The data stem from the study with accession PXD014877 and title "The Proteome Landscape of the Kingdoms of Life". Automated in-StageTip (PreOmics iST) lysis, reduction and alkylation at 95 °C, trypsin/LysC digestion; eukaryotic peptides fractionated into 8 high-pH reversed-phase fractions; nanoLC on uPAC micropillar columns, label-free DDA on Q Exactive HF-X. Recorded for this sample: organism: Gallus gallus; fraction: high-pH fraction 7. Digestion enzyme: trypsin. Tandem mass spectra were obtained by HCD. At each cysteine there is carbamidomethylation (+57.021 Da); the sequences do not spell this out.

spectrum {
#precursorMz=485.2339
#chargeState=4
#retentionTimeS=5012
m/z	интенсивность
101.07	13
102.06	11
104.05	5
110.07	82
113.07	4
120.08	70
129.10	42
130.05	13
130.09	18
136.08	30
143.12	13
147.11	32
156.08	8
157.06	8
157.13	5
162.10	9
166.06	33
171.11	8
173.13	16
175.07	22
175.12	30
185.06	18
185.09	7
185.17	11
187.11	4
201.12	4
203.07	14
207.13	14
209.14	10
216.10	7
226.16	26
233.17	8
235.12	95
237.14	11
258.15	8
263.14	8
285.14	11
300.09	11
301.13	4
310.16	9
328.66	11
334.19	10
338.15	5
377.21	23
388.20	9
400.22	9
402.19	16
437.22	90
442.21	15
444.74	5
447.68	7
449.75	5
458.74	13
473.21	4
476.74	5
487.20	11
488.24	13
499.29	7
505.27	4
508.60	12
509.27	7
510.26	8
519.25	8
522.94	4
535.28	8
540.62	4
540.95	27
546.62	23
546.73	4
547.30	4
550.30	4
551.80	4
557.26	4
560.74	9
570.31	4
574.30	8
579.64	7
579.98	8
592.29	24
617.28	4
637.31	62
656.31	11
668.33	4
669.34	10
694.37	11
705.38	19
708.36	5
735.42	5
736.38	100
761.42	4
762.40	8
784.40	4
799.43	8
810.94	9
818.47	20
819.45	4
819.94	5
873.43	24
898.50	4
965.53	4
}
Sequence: DSDPHFHHFLLSQTEK, firm, 99%
Mods: none
Molecular formula: C87H124N24O27
Monoisotopic mass: 1936.9068 Da
Precursor mass error: -0.1 ppm
Bonds covered: 11 of 15
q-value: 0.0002
Protein: Cytokine-like nuclear factor N-PAC (GLYR1, Q5ZLS7)
Location: 212-227
Protein's organism: Gallus gallus
Annotated peaks: 110.07 imm. H | 120.08 imm. F | 129.10 y1-H2O | 147.11 y1 | 540.95 y13^3+ | 592.29 y5 | 377.21 y3 | 175.07 a2 | 818.47 y7 | 705.38 y6 | 130.09 y1-NH3 | 185.06 b2-H2O | 203.07 b2 | 488.24 y4-NH3 | 101.07 imm. Q | 508.60 y12^3+ | 102.06 imm. E | 487.20 b8^2+ | 656.31 PHFHH internal | 300.09 b3-H2O | 560.74 b9^2+ | 810.94 y13^2+ | 574.30 y5-H2O | 535.28 HHFL internal | 519.25 PHFH internal | 258.15 y2-H2O | 762.40 y12^2+ | 505.27 y4 | 551.80 y9^2+ | 617.28 b10^2+ | 965.53 y8